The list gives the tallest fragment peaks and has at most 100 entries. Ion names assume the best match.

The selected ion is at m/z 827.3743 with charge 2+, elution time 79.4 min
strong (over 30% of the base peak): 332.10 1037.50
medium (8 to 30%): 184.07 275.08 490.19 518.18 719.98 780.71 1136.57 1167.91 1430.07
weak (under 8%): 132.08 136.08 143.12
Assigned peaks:
1037.50 → y9
1136.57 → y10
275.08 → b2
332.10 → b3
518.18 → b4
490.19 → a4
Peptide: (cam)-GC(cam)GWVPFGSLEMEK
Confidence: 0.40
Neutral mass: 1652.734 Da

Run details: This sample is of Mus musculus origin. Sample details: material: soleus muscle fiber sarcoplasm, laser-microdissected; extract: tryptic digest. Protease: trypsin. The mass spectrometer was Q Exactive.